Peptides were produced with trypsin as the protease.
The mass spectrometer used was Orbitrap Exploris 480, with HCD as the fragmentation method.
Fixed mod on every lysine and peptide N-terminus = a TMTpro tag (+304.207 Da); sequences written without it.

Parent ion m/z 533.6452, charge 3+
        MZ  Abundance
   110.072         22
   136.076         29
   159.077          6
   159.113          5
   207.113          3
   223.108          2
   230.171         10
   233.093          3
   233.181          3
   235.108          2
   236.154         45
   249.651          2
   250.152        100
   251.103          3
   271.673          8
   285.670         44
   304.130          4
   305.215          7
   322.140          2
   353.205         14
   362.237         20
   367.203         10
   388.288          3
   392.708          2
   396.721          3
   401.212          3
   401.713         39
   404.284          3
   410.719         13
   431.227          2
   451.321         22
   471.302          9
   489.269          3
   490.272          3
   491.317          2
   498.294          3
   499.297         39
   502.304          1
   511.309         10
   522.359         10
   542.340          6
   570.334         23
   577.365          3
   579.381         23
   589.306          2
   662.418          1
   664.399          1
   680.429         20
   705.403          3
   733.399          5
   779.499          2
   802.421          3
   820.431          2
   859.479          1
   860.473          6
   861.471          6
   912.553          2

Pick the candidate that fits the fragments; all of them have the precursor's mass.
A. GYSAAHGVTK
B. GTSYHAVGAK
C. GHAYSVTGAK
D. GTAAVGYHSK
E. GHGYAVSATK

C. The matched b and y ions number 2 for A, 4 for B, 14 for C, 2 for D and 4 for E.

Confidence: high
Peak labels: 250.152 (b2++); 285.670 (b3++); 499.297 (b2); 401.713 (b5-H2O++); 136.076 (imm. Y); 579.381 (y3); 570.334 (b3); 110.072 (imm. H); 451.321 (y1); 362.237 (b1); 680.429 (y4); 410.719 (b5++); 522.359 (y2); 367.203 (b4++); 471.302 (a2); 305.215 (cleaved tag); 542.340 (a3); 159.077 (internal TG); 733.399 (b4); 304.130 (internal AYS-H2O); 802.421 (b5-H2O); 251.103 (internal YS); 207.113 (internal AY-CO); 233.093 (internal YS-H2O); 705.403 (a4); 820.431 (b5); 223.108 (internal YS-CO); 779.499 (y5); 322.140 (internal AYS); 235.108 (internal AY); 662.418 (y4-H2O)